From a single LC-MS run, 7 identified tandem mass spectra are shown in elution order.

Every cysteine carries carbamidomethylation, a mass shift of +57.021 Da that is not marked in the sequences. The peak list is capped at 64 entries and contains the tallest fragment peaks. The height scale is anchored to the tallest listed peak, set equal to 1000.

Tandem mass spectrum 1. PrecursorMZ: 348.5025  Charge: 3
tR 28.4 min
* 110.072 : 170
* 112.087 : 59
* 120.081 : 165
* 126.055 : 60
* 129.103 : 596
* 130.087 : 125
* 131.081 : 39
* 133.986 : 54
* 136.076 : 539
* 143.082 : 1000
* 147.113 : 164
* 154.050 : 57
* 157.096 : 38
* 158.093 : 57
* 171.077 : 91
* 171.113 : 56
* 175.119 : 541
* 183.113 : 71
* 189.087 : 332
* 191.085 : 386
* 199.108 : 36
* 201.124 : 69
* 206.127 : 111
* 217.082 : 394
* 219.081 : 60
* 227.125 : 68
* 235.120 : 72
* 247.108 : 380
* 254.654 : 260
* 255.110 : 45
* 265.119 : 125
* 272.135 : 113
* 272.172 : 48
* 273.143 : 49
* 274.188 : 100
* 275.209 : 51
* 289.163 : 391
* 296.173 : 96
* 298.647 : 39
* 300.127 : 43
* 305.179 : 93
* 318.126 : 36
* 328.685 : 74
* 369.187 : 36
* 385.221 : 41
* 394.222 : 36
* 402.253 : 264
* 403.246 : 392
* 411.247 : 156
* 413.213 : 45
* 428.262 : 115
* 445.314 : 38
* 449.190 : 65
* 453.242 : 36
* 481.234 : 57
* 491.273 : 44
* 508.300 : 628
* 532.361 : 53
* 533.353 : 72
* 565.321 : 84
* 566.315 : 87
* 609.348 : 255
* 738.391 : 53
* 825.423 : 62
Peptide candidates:
#1 SMSETPHVR (prob. 99%)
Precursor mass error: -0.9 ppm
Explained intensity: 32%
Source protein: Strictosidine synthase conserved region domain-containing protein (A0A8R2APC6)
Organism: Bombyx mori
Identified fragments:
508.30	y4
175.12	y1
191.09	a2
254.65	y4²⁺
609.35	y5
110.07	immonium H
411.25	y3
206.13	y3²⁺
274.19	y2
296.17	y5-H2O²⁺
305.18	y5²⁺
825.42	y7
219.08	b2
112.09	immonium R-NH3
158.09	y1-NH3
738.39	y6
413.21	y7²⁺
491.27	y4-NH3
394.22	y3-NH3

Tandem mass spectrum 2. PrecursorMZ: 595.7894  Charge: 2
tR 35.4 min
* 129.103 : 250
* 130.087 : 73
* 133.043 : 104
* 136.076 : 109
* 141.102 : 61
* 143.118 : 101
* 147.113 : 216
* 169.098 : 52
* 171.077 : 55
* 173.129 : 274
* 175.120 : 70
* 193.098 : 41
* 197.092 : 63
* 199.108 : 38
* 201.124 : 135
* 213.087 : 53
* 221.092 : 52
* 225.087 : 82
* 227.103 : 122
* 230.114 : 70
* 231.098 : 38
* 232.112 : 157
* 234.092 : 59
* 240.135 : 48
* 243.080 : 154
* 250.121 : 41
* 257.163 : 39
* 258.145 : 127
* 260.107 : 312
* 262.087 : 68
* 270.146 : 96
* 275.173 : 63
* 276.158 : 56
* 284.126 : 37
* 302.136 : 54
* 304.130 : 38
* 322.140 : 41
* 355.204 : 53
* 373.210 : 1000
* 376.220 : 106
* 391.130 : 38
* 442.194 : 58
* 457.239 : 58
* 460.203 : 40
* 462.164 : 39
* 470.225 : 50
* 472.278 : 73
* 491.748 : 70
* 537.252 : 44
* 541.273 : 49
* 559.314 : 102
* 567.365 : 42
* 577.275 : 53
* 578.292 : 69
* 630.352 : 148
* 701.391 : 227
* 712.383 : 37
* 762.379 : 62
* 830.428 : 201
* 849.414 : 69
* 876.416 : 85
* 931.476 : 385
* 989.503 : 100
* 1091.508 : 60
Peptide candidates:
#1 VCTEAASVPEK (prob. 99%)
Precursor mass error: -0.5 ppm
Explained intensity: 62%
Source protein: Enolase-phosphatase E1 (A0A8R2R8M9)
Organism: Bombyx mori
Identified fragments:
373.21	y3
931.48	y9
260.11	b2
129.10	y1-H2O
701.39	y7
147.11	y1
830.43	y8
232.11	a2
630.35	y6
258.15	y2-H2O
227.10	PE internal
133.04	immonium C(cam)
559.31	y5
130.09	y1-NH3
472.28	y4
230.11	AAS internal
262.09	CT internal
1091.51	y10
234.09	CT-CO internal
457.24	y9-H2O²⁺
276.16	y2
302.14	TEA internal
213.09	TE-H2O internal
537.25	y10-H2O²⁺
462.16	CTEA internal
199.11	PE-CO internal
391.13	CTE internal
231.10	TE internal
284.13	TEA-H2O internal

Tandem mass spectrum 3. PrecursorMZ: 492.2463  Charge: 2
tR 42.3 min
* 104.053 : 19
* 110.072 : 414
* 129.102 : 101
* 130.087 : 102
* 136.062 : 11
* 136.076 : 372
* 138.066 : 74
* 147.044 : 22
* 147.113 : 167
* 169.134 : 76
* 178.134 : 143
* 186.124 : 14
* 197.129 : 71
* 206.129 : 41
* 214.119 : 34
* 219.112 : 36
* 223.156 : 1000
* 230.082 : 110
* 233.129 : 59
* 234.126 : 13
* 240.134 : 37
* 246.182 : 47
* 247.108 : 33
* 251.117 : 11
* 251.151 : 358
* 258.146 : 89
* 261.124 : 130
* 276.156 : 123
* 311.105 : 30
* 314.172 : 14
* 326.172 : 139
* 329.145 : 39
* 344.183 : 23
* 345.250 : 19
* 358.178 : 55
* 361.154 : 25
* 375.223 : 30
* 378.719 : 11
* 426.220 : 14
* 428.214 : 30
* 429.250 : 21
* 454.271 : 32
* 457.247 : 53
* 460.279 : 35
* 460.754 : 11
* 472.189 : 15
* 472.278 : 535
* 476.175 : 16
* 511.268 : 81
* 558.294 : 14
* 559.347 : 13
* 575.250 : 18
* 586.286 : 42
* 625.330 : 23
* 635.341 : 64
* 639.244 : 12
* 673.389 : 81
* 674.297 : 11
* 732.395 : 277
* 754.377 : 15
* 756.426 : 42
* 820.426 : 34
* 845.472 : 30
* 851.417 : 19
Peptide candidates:
#1 YM[+15.9949]NVDVVK (prob. 99%)
Precursor mass error: -1.3 ppm
Explained intensity: 20%
Identified fragments:
136.08	immonium Y
147.11	y1
130.09	y1-NH3
129.10	y1-H2O
673.39	y6
246.18	y2
756.43	y7-CH4SO
460.28	y4
820.43	y7
247.11	b2-CH4SO
311.11	b2
361.15	b3-CH4SO
104.05	immonium M
345.25	y3
575.25	b5-CH4SO
559.35	y5
639.24	b5
Likely co-fragmented peptide: HIPYPVEK [z=2] - b2 251.15, y2 276.16, y3 375.22, y4 472.28, b4 511.27, y5 635.34, y6 732.40

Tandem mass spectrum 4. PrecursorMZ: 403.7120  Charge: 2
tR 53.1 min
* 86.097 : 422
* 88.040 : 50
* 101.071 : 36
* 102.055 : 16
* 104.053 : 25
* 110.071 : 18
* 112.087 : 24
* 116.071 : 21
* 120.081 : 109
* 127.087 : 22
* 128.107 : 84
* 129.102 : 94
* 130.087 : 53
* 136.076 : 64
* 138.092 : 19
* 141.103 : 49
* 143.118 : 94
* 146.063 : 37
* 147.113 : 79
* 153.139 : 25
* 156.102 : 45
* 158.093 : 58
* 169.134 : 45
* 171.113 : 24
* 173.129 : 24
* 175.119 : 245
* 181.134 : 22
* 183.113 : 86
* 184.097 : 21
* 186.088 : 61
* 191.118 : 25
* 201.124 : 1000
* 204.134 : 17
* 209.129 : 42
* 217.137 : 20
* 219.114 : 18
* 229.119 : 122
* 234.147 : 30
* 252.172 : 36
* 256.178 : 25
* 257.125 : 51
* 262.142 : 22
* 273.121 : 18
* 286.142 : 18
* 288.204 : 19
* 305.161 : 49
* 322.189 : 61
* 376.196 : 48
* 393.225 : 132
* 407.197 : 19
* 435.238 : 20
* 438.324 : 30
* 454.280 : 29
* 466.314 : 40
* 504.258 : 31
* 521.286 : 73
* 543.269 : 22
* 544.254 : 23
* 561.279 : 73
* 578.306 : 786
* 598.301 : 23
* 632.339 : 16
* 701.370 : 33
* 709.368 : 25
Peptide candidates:
#1 DLGQAFR (prob. 95%)
Precursor mass error: +1.5 ppm
Explained intensity: 73%
Source protein: Succinate-semialdehyde dehydrogenase, mitochondrial (A0A8R1WP59)
Organism: Bombyx mori
Identified fragments:
201.12	a2
578.31	y5
86.10	immonium L/I
175.12	y1
393.23	y3
229.12	b2
120.08	immonium F
143.12	LG-CO internal
521.29	y4
561.28	y5-NH3
322.19	y2
186.09	GQ internal
158.09	y1-NH3
257.13	GQA internal
88.04	a1
305.16	y2-NH3
376.20	y3-NH3
101.07	immonium Q
504.26	y4-NH3
191.12	AF-CO internal
171.11	LG internal
112.09	immonium R-NH3
219.11	AF internal
286.14	b3

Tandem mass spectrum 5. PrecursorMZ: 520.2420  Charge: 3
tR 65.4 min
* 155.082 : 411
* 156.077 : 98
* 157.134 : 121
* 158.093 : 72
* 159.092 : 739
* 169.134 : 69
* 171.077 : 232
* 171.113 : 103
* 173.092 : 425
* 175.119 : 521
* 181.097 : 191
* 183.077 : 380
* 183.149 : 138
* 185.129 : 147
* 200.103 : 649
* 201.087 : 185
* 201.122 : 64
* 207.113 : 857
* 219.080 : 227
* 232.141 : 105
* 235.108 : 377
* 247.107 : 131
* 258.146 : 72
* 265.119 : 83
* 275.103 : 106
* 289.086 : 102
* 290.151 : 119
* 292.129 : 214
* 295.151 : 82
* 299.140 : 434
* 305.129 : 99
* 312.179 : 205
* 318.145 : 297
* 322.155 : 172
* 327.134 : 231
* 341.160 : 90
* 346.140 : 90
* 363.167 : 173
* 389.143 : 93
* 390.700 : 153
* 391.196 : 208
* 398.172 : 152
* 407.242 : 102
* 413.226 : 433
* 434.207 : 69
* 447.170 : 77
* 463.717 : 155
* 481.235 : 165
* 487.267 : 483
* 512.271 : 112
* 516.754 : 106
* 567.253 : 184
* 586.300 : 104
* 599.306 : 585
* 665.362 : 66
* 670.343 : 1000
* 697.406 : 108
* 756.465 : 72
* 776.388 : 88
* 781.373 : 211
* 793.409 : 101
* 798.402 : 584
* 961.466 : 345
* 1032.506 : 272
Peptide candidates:
#1 EAYYAYQAWTHR (prob. 99%)
Precursor mass error: +2.6 ppm
Explained intensity: 65%
Identified fragments:
670.34	y5
207.11	AY-CO internal
159.09	immonium W
200.10	QA internal
599.31	y4
798.40	y6
175.12	y1
299.14	YY-CO internal
413.23	y3
173.09	a2
183.08	b2-H2O
235.11	AY internal
961.47	y7
1032.51	y8
327.13	YY internal
292.13	YQ internal
781.37	y6-NH3
312.18	y2
201.09	b2
363.17	AYQ internal
481.24	y7²⁺
390.70	y6-H2O²⁺
398.17	AYY internal
516.75	y8²⁺
346.14	b3-H2O
295.15	y2-NH3
158.09	y1-NH3
434.21	AYQA internal

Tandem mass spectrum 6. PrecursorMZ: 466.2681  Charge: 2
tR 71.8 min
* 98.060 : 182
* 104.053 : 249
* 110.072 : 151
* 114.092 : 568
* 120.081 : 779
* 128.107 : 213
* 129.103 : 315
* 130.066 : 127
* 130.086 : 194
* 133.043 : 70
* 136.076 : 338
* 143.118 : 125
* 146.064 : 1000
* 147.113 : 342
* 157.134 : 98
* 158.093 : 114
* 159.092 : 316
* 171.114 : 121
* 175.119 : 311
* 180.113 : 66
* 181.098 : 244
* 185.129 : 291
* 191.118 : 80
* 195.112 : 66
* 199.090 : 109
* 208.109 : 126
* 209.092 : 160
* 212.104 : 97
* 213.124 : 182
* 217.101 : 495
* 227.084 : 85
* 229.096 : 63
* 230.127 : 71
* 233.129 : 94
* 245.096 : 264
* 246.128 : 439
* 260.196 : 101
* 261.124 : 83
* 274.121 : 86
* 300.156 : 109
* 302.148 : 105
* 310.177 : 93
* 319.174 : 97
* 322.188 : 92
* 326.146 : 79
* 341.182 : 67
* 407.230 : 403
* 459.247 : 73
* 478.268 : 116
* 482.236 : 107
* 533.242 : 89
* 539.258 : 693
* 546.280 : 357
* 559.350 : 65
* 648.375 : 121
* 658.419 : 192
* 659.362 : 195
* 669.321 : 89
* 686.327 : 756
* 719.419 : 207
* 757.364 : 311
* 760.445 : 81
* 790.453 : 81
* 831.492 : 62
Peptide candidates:
#1 CIVAEVLK (prob. 90%)
Precursor mass error: +0.9 ppm
Explained intensity: 13%
Source protein: Carboxypeptidase Q (101744086, A0A8R2ALN5)
Organism: Bombyx mori
Identified fragments:
246.13	a2
147.11	y1
129.10	y1-H2O
130.09	y1-NH3
658.42	y6
260.20	y2
274.12	b2
133.04	a1
559.35	y5

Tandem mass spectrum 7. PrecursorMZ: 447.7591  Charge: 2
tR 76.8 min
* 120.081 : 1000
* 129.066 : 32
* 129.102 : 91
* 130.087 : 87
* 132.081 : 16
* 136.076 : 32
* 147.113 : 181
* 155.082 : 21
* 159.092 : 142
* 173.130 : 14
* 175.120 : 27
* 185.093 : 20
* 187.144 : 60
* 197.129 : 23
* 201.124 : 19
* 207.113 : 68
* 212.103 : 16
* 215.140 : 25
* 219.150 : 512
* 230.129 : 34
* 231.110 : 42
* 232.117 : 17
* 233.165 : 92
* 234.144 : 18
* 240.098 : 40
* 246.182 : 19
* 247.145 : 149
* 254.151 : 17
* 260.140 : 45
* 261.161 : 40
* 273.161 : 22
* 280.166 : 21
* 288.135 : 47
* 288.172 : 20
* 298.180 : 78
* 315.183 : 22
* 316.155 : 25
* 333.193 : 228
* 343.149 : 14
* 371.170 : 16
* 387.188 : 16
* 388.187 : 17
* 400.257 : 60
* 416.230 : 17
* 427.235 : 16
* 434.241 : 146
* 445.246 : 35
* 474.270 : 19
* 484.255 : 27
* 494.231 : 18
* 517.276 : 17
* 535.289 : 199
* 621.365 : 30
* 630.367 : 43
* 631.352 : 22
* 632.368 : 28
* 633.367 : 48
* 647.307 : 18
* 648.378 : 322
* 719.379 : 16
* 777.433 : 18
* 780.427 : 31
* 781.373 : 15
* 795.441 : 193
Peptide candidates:
#1 VFLTTWK (prob. 99%)
Precursor mass error: +2.9 ppm
Explained intensity: 78%
Source protein: AP complex subunit beta (A0A8R1WL72)
Organism: Bombyx mori
Identified fragments:
120.08	immonium F
219.15	a2
648.38	y5
333.19	y2
535.29	y4
795.44	y6
147.11	y1
247.15	b2
434.24	y3
159.09	immonium W
233.17	FL-CO internal
129.10	y1-H2O
130.09	y1-NH3
187.14	LT-CO internal
288.14	TW internal
260.14	TW-CO internal
630.37	y5-H2O
261.16	FL internal
215.14	LT internal
197.13	LT-H2O internal
631.35	y5-NH3
315.18	y2-H2O
777.43	y6-H2O
416.23	y3-H2O
517.28	y4-H2O

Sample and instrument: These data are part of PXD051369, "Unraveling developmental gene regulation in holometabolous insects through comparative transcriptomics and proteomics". This one is from Bombyx mori. Recorded for this sample: material: whole animal; time: pupa, day 3 post-pupation; stage: pupa. The digestion used trypsin. Instrument: Orbitrap Exploris 480, HCD.